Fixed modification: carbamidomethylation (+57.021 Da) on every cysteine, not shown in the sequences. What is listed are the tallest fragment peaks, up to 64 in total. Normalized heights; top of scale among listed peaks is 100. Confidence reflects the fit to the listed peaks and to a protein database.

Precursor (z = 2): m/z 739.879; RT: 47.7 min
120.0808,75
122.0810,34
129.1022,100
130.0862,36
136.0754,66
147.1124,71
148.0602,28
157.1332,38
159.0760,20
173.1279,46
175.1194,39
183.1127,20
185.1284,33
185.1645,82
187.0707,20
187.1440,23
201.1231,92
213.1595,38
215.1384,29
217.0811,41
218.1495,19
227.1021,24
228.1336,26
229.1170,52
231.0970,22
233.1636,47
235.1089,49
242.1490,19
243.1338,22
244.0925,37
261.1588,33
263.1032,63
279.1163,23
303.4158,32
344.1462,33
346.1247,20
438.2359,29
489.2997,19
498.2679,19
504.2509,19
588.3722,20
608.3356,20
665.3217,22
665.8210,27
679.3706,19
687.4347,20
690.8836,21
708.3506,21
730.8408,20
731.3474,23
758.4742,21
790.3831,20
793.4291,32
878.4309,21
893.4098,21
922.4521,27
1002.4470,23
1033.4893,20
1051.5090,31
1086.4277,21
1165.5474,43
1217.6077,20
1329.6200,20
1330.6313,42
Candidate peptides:
1) LSINEENAGIGYAK: low, 50%
2) ISINEENAGIGYAK: low, 50%
These differ only by I and L, which have the same mass.
Identified fragments (best match):
m/z 129.1022: y(1)-18
m/z 201.1231: b(2)
m/z 147.1124: y(1)
m/z 136.0754: immonium Y
m/z 173.1279: a(2)
m/z 1165.5474: y(11)
m/z 130.0862: y(1)-17
m/z 793.4291: y(8)
m/z 1051.5090: y(10)
m/z 438.2359: y(4)
m/z 922.4521: y(9)
m/z 228.1336: internal GIG
m/z 608.3356: y(6)
m/z 1033.4893: y(10)-18
m/z 183.1127: b(2)-18
m/z 679.3706: y(7)
m/z 218.1495: y(2)
m/z 242.1490: internal AGI

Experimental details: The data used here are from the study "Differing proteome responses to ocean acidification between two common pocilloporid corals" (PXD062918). Organism of origin: Stylophora pistillata. Tissue lysed in 5% SDS buffer with grinding and sonication, reduced (DTT), alkylated (IAA), ethanol-precipitated, digested with trypsin, C18 SPE desalted; label-free LC-MS/MS on Q Exactive HF (P. damicornis) and Orbitrap Fusion Lumos. Sample conditions: material: whole body tissue; treatment: seawater pCO2 ~480 ppm (control); time: 62 days; medium: seawater at 28 C; method: Q Exactive HF, label-free. The digesting enzyme was trypsin. Spectra were acquired by HCD fragmentation.